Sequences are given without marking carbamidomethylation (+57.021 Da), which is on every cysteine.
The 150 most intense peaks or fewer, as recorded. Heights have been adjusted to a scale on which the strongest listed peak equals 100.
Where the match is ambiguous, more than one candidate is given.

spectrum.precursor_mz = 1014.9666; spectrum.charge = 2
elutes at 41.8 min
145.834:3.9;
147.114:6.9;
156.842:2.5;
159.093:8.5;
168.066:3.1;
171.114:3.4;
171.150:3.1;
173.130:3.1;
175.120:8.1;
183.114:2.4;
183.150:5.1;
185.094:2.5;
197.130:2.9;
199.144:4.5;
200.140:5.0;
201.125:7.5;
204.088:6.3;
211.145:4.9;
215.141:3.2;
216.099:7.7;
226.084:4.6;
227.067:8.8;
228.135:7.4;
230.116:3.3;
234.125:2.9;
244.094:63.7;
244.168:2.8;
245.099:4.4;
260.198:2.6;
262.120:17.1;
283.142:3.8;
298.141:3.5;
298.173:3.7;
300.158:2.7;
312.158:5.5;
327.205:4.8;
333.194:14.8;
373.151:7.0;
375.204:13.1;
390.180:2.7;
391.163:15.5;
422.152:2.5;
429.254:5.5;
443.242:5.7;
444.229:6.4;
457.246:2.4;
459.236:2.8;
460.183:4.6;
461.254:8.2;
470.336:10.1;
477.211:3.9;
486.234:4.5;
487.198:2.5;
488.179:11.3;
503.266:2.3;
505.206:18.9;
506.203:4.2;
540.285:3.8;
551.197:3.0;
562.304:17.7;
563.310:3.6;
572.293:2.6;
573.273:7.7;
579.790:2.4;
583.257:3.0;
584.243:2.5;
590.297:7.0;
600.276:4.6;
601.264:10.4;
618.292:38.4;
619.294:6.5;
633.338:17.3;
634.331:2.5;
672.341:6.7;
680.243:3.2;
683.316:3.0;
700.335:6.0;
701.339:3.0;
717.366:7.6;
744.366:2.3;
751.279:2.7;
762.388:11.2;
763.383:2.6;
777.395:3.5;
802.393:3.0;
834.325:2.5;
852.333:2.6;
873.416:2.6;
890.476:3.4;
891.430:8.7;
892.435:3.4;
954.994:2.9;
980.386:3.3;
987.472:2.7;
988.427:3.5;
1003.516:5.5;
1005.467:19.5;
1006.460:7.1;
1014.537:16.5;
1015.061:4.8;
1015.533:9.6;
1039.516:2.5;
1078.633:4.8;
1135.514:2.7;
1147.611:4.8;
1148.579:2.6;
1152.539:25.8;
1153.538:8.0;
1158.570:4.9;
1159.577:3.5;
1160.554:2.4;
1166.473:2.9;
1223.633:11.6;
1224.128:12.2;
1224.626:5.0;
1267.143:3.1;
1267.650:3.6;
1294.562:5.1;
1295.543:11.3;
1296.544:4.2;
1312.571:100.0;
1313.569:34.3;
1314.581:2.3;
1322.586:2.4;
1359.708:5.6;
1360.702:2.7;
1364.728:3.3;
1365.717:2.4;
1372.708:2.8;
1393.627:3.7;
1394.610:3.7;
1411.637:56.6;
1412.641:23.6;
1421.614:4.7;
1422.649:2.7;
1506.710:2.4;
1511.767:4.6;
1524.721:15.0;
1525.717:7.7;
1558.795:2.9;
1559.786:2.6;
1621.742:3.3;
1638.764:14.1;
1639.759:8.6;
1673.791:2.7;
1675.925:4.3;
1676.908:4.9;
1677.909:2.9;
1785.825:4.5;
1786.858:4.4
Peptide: DQFNLVCFNEEATQWK [0.99]
PTMs: only the fixed ones
Chemical formula: C90H129N23O29S
Theoretical neutral mass: 2027.9047 Da
Error: +6.9 ppm
Intensity explained: 68%
Bond coverage: 14 of 15
Protein match: Inter-alpha-trypsin inhibitor heavy chain 4 (ITIH4, A0A3Q2H3F6)
Position in protein: 384-399
Taxon: Equus caballus
Observed mass: 2027.919 Da
Order not shown by the fragments: D1-Q2
Peak assignments:
147.114 → y1
333.194 → y2
461.254 → y3
562.304 → y4
633.338 → y5
762.388 → y6
891.430 → y7
1005.467 → y8
1152.539 → y9
1312.571 → y10
1411.637 → y11
1524.721 → y12
1638.764 → y13
1785.825 → y14
244.094 → b2
391.163 → b3
505.206 → b4
618.292 → b5
717.366 → b6
443.242 → y3-H2O
444.229 → y3-NH3
744.366 → y6-H2O
873.416 → y7-H2O
1135.514 → y9-NH3
1294.562 → y10-H2O
1295.543 → y10-NH3
1393.627 → y11-H2O
1394.610 → y11-NH3
1506.710 → y12-H2O
1621.742 → y13-NH3
226.084 → b2-H2O
227.067 → b2-NH3
373.151 → b3-H2O
487.198 → b4-H2O
488.179 → b4-NH3
600.276 → b5-H2O
601.264 → b5-NH3
700.335 → b6-NH3
216.099 → a2
477.211 → a4
590.297 → a5
200.140 → internal-NL-CO
228.135 → internal-NL
230.116 → internal-TQ
234.125 → internal-FN-CO
262.120 → internal-FN
327.205 → internal-NLV
375.204 → internal-FNL
390.180 → internal-QFN
422.152 → internal-CFN
503.266 → internal-QFNL
551.197 → internal-CFNE
159.093 → imm(W)
245.099 → b2 isotope
563.310 → y4 isotope
619.294 → b5 isotope
701.339 → b6-NH3 isotope
892.435 → y7 isotope
1153.538 → y9 isotope
1296.544 → y10-NH3 isotope
1313.569 → y10 isotope
1314.581 → y10 2nd isotope
1412.641 → y11 isotope
1525.717 → y12 isotope
1639.759 → y13 isotope

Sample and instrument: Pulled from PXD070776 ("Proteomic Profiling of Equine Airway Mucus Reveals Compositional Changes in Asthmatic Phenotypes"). This sample is of Equus caballus origin. Sample conditions: material: airway mucus from bronchoalveolar lavage fluid; extract: Alcian Blue precipitated mucus pellet, FASP tryptic digest. enzyme=trypsin. Tandem mass spectra were obtained on Q Exactive HF by means of HCD fragmentation.